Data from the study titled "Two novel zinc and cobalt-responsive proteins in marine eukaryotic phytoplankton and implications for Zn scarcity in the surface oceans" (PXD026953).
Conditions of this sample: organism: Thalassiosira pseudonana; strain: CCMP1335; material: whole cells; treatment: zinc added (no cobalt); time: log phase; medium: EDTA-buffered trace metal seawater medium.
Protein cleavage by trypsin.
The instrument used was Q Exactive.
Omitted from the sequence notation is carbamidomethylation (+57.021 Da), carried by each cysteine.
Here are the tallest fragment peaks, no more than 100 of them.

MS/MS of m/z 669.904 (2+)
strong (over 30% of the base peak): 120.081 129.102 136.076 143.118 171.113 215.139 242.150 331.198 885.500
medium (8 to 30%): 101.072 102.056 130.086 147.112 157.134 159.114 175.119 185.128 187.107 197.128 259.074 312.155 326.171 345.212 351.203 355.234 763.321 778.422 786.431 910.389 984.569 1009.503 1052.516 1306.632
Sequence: AVALVVDPIQSVK
Probability correct: 0.99
Other possibilities: none found
Cleavages seen: 6 of 12
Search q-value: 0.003
Labelled peaks: b3 at 242.150 | y1-H2O at 129.102 | a2 at 143.118 | b2 at 171.113 | y8 at 885.500 | b4 at 355.234 | y1 at 147.112 | y9 at 984.569 | y7 at 786.431 | VDP internal at 312.155 | immonium Q at 101.072 | DPI internal at 326.171 | y1-NH3 at 130.086